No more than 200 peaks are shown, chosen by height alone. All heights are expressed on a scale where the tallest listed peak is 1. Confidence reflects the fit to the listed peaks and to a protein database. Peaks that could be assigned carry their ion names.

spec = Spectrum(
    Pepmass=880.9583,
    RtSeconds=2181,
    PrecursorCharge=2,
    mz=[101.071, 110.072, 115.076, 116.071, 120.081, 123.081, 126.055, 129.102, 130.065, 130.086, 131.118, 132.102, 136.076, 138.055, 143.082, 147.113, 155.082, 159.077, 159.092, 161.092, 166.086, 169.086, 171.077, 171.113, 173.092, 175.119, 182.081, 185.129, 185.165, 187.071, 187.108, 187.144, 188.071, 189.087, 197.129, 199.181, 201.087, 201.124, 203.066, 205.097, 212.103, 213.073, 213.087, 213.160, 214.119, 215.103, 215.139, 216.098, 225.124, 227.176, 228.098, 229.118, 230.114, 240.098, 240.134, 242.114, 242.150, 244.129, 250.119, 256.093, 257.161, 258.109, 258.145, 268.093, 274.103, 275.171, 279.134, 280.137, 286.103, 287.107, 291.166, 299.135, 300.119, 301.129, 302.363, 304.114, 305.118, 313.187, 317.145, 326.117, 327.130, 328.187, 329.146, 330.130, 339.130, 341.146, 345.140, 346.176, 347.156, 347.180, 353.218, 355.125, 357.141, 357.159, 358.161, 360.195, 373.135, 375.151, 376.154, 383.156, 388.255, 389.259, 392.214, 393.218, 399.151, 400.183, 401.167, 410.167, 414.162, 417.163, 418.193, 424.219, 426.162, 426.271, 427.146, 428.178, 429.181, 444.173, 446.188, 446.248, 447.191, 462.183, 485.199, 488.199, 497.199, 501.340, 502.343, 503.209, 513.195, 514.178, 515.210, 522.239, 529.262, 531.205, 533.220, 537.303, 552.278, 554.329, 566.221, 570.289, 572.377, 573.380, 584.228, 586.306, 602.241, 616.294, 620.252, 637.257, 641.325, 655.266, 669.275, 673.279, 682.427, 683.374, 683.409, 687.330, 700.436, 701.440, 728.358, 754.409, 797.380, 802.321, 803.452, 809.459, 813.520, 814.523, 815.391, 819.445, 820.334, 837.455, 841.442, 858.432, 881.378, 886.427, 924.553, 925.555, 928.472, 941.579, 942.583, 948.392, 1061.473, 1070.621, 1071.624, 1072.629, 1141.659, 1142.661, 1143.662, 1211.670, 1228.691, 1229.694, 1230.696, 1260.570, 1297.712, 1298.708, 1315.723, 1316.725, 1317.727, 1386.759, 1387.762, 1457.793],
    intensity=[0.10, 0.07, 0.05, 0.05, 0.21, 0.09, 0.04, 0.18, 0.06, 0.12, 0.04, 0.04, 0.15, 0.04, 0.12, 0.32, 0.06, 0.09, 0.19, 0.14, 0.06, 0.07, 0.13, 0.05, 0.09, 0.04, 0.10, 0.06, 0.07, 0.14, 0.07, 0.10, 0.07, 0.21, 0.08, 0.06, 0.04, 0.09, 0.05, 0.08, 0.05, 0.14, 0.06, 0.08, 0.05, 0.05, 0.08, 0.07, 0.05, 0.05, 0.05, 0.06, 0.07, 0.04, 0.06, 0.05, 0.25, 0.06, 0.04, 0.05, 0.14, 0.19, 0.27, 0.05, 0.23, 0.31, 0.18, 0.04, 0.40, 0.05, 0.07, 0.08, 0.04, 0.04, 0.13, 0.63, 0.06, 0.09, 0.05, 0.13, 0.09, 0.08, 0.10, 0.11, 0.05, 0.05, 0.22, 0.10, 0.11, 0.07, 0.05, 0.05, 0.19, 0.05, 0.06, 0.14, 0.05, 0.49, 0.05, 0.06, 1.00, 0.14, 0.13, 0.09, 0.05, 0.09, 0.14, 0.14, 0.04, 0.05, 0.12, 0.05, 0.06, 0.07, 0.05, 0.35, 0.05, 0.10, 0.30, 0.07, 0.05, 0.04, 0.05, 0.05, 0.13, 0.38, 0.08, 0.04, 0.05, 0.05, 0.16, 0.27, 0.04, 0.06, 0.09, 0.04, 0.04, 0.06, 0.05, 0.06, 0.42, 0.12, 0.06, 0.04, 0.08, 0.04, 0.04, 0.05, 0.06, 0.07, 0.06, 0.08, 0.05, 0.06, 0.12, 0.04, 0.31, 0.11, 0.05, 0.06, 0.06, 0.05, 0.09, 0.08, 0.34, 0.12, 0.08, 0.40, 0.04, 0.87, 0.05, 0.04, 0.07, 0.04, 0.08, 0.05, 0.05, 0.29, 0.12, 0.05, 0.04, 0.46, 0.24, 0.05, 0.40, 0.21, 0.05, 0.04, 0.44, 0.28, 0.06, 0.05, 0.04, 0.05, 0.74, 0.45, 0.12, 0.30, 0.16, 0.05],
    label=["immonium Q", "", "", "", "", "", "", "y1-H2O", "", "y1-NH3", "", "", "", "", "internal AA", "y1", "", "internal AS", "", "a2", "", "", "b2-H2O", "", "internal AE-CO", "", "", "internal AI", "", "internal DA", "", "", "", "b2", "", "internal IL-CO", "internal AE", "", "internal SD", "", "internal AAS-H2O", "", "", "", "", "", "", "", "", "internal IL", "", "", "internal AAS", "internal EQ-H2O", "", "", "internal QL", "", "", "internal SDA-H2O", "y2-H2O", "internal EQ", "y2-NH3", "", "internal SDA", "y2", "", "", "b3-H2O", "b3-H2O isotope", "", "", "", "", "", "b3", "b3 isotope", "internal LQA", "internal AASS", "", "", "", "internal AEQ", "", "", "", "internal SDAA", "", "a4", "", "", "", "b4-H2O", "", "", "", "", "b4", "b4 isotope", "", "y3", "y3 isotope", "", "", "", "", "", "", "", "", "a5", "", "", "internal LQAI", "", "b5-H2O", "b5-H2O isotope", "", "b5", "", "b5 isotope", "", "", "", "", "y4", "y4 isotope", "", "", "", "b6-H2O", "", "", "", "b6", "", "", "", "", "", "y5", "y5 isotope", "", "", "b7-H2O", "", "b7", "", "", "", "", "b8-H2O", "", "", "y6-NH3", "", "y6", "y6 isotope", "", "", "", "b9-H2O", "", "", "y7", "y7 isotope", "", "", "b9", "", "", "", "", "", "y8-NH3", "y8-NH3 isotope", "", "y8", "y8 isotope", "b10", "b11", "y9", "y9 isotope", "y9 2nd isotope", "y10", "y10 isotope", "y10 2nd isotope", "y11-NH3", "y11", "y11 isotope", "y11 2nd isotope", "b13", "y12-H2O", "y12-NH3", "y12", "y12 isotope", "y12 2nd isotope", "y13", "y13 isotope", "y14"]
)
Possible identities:
* TSDAASSAEQLQAILQK: 0.99
Modified residues: none | Error: +3.9 ppm | Share of listed intensity explained: 62% | Backbone bonds with an ion: 15 of 16 | Specificity: one end was not made by the enzyme | Order not shown by the fragments: T1-S2

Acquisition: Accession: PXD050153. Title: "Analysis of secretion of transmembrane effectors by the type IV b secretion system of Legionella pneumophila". In terms of species, the sample is from Legionella pneumophila. Protease: trypsin. Instrument used: Q Exactive. Fragmentation used: HCD.